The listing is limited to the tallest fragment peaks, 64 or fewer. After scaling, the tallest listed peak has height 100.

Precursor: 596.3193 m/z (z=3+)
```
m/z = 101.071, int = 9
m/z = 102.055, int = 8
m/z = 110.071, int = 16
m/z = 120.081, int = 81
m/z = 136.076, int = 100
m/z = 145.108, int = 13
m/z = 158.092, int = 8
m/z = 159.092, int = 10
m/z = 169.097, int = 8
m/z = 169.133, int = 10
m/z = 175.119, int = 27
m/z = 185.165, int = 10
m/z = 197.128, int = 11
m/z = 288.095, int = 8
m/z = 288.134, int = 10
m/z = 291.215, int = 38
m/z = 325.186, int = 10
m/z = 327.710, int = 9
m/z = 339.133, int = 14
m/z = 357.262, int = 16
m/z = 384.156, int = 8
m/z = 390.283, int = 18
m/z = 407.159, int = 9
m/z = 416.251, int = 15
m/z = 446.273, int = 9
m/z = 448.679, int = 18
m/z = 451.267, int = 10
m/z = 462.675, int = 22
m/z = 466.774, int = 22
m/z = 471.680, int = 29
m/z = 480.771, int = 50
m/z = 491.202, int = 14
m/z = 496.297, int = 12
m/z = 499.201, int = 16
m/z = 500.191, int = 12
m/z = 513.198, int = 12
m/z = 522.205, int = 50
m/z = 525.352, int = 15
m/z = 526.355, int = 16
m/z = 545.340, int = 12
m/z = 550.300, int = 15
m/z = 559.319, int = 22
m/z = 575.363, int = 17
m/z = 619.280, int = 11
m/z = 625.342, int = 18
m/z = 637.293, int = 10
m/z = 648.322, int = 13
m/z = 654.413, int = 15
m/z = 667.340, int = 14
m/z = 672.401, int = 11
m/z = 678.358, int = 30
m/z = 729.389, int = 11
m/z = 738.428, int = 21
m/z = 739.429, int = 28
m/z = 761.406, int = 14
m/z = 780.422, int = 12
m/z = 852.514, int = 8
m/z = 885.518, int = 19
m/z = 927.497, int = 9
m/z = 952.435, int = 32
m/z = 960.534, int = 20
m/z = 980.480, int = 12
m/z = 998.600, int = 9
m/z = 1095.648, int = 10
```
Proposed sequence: (+144.10)-EDFTLSDFINAVK(+144.10) (confidence 90%)
PTMs: an iTRAQ 4-plex tag on the N-terminus and an iTRAQ 4-plex tag on K13; Theoretical neutral mass: 1785.9393 Da; Precursor mass error: -1.8 ppm; Intensity explained: 22%; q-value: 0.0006; Residues whose order the peaks leave open: E1-T4, L5-D7, F8-I9, N10-A11
Peak assignments: 291.215 = y1 | 390.283 = y2 | 575.363 = y4 | 637.293 = b4 | 952.435 = b7 | 466.774 = y7-H2O²⁺ | 619.280 = b4-H2O | 102.055 = immonium E | 120.081 = immonium F | 145.108 = tag ion

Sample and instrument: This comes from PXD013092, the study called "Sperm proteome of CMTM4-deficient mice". Taxon: Mus musculus. Sample conditions: material: sperm; itraq mix: Cmtm4 knockout and wild type. Digestion of the proteins employed trypsin. The measurements were made on Q Exactive.